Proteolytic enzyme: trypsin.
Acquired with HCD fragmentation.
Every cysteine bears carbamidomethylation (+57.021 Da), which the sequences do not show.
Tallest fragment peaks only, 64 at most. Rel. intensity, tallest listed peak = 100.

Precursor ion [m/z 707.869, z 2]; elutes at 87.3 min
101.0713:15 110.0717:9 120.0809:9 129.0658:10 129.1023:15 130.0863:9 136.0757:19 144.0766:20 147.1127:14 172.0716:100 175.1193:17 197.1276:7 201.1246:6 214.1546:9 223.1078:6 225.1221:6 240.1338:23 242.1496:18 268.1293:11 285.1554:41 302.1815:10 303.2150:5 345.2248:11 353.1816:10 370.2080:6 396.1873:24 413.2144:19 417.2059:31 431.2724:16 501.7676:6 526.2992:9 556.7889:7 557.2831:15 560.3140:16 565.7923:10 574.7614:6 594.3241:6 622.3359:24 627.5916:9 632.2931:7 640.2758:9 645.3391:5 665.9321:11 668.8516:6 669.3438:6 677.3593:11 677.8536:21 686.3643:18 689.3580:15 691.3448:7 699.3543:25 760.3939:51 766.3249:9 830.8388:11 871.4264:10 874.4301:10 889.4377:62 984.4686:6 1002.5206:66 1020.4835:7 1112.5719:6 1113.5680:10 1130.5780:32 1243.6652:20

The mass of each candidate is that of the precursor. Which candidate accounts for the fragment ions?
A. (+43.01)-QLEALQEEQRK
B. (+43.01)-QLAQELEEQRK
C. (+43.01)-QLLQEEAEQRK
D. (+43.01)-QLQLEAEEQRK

(+43.01)-QLQLEAEEQRK, labeled D. Ion types: b and y; matched: 12 for A, 12 for B, 14 for C and 18 for D.

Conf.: 99%
Fragment assignments: y_1 +K (147.1127), y_2 +R (303.2150), y_3 +Q (431.2724), y_4 +E (560.3140), y_5 +E (689.3580), y_6 +A (760.3939), y_7 +E (889.4377), y_8 +L (1002.5206), y_8^2 (501.7676), y_9 +Q (1130.5780), y_9^2 (565.7923), y_10 +L (1243.6652), y_10^2 (622.3359), b_1 +(+43.01)-Q (172.0716), b_2 +L (285.1554), b_3 +Q (413.2144), b_4 +L (526.2992), b_8 (984.4686), y_1-H2O (129.1023), y_1-NH3 (130.0863), y_7-H2O (871.4264), y_9-H2O (1112.5719), y_9-H2O^2 (556.7889), y_9-NH3^2 (557.2831), b_2-NH3 (268.1293), b_3-NH3 (396.1873), a_1 (144.0766), prec-NH3^2 (699.3543), int. LQ-CO (214.1546), int. LQ (242.1496), imm(Q) (101.0713)